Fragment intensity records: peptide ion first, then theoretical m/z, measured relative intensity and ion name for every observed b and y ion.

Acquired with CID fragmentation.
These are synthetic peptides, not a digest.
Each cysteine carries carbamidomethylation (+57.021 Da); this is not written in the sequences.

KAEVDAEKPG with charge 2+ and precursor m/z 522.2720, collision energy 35
173.092 400 y2
200.139 30 b2
301.187 80 y3
329.182 70 b3
358.185 20 y7++
372.182 40 b7++
422.706 30 y8++
428.250 100 b4
430.230 140 y4
436.230 60 b8++
458.225 60 y9++
484.756 360 b9++
501.267 340 y5
543.277 200 b5
614.314 60 b6
616.294 170 y6
715.362 100 y7
743.357 310 b7
844.405 160 y8
871.452 999 b8
915.442 260 y9

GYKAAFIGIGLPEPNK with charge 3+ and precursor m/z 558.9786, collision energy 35
292.656 130 y5++
349.187 60 b3
358.208 70 y3
404.721 30 b8++
434.250 40 y8++
461.263 180 b9++
462.761 50 y9++
487.251 10 y4
489.774 120 b10++
491.261 10 b5
519.303 60 y10++
546.316 609 b11++
584.304 999 y5
592.837 10 y11++
594.842 10 b12++
638.330 30 b6
659.364 120 b13++
697.388 100 y6
751.414 50 b7
754.409 360 y7
764.912 60 b15++
808.435 150 b8
809.454 70 y15++
867.493 10 y8
921.519 30 b9
924.515 10 y9
978.541 150 b10
1091.625 40 b11

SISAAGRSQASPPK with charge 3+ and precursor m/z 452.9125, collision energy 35
201.123 90 b2
288.155 10 b3
341.218 20 y3
430.230 30 b5
435.743 10 y8++
464.254 90 y9++
499.773 100 y10++
535.291 40 y11++
578.807 999 y12++
627.346 10 y6

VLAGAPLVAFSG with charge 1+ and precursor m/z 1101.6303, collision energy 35
310.140 10 y3
381.177 80 y4
412.255 40 b5
480.245 40 y5
509.308 110 b6
593.329 60 y6
622.392 210 b7
690.382 769 y7
721.461 759 b8
761.419 60 y8
792.498 579 b9
818.441 140 y9
889.478 180 y10
939.566 999 b10
1002.562 30 y11
1026.598 659 b11

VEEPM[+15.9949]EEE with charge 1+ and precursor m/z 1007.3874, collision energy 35
406.146 30 y3
553.181 20 y4
602.249 50 b5
650.234 999 y5
731.292 120 b6
779.276 170 y6
860.334 629 b7

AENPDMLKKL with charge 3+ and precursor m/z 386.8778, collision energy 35
132.102 30 y1
201.087 140 b2
315.130 20 b3
316.712 40 y5++
374.225 20 y6++
422.752 150 y7++
479.773 999 y8++
514.266 20 b9++
527.210 20 b5
544.294 90 y9++

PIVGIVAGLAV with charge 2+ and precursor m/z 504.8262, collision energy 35
189.123 294 y2
302.207 59 y3
310.213 29 b3
359.229 206 y4
367.234 59 b4
430.266 558 y5
480.318 999 b5
529.334 823 y6
579.386 470 b6
642.419 118 y7
650.424 264 b7
699.440 118 y8
707.445 118 b8
820.529 852 b9
891.566 852 b10